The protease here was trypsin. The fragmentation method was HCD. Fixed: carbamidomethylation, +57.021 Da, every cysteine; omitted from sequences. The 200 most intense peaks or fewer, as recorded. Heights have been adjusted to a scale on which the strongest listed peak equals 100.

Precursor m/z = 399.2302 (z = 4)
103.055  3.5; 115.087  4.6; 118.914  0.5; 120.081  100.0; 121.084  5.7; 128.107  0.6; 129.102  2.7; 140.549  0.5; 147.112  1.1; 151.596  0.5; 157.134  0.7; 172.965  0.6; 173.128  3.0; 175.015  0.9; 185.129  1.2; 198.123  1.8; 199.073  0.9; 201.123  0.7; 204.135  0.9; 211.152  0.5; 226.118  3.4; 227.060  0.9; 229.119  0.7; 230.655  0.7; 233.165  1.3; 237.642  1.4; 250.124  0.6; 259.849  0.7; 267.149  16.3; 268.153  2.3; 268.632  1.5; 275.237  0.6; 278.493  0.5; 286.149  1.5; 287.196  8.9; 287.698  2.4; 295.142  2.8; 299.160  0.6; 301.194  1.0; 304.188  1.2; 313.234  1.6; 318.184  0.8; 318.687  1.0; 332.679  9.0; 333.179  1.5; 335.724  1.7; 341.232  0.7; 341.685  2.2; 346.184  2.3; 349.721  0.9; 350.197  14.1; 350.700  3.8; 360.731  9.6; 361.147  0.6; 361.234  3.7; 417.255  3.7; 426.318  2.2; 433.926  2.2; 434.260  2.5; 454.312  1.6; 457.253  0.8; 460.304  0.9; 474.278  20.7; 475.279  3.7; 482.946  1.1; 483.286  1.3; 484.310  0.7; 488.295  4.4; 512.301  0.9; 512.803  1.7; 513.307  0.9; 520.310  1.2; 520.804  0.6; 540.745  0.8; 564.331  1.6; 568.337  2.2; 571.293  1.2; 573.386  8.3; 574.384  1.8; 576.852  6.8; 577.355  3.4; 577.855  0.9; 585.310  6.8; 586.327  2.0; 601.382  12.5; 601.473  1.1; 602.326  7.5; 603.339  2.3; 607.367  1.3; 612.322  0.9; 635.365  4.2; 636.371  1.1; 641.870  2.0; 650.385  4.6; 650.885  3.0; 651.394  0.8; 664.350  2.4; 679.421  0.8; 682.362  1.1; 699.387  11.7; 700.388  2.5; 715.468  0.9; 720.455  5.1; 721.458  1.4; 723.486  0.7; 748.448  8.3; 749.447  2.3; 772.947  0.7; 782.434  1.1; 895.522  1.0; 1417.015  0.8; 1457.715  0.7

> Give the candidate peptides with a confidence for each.
1. FFFIRAIPQGGRGK	99%

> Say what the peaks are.
147.11 is y1; 204.14 is y2; 417.26 is y4; 474.28 is y5; 237.64 is y5^2; 699.39 is y7; 350.20 is y7^2; 520.31 is y10^2; 576.85 is y11^2; 650.39 is y12^2; 433.93 is y12^3; 482.95 is y13^3; 295.14 is b2; 782.43 is b6; 895.52 is b7; 129.10 is y1-H2O; 457.25 is y5-NH3; 585.31 is y6-NH3; 682.36 is y7-NH3; 341.69 is y7-NH3^2; 568.34 is y11-NH3^2; 641.87 is y12-NH3^2; 267.15 is a2; 157.13 is AI-CO internal; 185.13 is AI internal; 198.12 is PQ-CO internal; 226.12 is PQ internal; 454.31 is IRAI internal; 488.30 is FIRA internal; 564.33 is FFIR internal; 120.08 is immonium F; 121.08 is immonium F M+1; 268.15 is a2 M+1; 350.70 is y7^2 M+1; 434.26 is y12^3 M+1; 475.28 is y5 M+1; 577.36 is y11^2 M+1; 577.86 is y11^2 M+2; 650.89 is y12^2 M+1; 700.39 is y7 M+1

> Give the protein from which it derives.
A-type potassium channel modulatory protein DPP6 (DPP6, P42658), residues 446 to 459.

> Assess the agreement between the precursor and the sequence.
The error is -1.4 ppm, given a calculated m/z of 399.2308.

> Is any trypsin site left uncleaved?
The count is 2, after R5 and R12.